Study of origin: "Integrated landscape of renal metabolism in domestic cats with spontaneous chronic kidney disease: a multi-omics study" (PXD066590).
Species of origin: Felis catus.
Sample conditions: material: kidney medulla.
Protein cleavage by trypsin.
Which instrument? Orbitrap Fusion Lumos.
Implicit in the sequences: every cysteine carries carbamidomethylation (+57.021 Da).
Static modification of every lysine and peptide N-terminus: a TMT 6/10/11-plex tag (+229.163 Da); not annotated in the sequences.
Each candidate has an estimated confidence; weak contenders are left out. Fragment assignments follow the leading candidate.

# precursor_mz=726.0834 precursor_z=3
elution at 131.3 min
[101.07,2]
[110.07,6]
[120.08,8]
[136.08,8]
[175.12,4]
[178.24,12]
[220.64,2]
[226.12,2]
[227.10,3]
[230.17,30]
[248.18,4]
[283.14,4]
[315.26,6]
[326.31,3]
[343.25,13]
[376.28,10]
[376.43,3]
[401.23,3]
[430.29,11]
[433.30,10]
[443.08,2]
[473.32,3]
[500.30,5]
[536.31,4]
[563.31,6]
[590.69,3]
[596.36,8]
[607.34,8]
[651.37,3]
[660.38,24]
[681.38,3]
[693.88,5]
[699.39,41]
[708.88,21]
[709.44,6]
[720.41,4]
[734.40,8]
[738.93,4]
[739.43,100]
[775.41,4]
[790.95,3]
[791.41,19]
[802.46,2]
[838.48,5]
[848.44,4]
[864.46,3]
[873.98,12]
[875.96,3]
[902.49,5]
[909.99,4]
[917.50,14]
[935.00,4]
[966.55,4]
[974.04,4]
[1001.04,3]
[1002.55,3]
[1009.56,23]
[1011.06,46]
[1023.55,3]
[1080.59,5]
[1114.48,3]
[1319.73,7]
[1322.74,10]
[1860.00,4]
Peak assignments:
y10 2+ 739.43
b5 699.39
tag ion 230.17
y14 2+ 917.50
b1 343.25
y13 2+ 873.98
b2 430.29
y1 376.28
y2 433.30
y3 596.36
imm(Y) 136.08
b11 2+ 734.40
y4 709.44
a1 315.26
b8-NH3 1080.59
y5 838.48
parent-NH3 3+ 720.41
y6 966.55
b5-H2O 681.38
b12 2+ 790.95
imm(Q) 101.07
Peptide: LSPGDIREIQELYGK
Estimated probability: 0.99
Close rivals: none
Molecular formula: C92[13C]8H164N22[15N]2O29
Intensity explained: 50%
Bonds covered: 9 of 14
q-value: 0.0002
Source protein: Matrilysin (MMP7, P55032)
Protein positions: 241-255
Neutral mass: 2175.228 Da